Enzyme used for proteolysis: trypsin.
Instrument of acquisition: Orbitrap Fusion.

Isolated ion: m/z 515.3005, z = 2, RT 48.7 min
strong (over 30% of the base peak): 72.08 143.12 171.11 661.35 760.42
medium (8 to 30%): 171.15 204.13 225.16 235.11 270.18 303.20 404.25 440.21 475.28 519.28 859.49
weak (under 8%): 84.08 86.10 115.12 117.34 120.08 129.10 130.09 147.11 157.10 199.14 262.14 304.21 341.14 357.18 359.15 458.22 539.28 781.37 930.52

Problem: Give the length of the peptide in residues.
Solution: 11 residues long.

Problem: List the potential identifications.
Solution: VAVVGEATVGK
Posterior probability: 99%

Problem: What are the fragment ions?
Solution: y_1 (147.11), y_2 (204.13), y_3 (303.20), y_4 (404.25), y_5 (475.28), y_7 (661.35), y_8 (760.42), y_9 (859.49), y_10 (930.52), b_2 (171.11), b_3 (270.18), y_1-H2O (129.10), y_1-NH3 (130.09), a_2 (143.12), internal-VG (157.10), internal-VV-CO (171.15), internal-VV (199.14), internal-VGEA (357.18), internal-GEAT (359.15), imm. V (72.08), imm. K-NH3 (84.08)

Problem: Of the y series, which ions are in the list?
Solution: y1, y2, y3, y4, y5, y7, y8, y9 and y10.

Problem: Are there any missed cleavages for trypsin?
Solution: No missed cleavages.

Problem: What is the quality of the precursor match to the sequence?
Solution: The calculated m/z comes out at 515.3006, for an error of -0.2 ppm.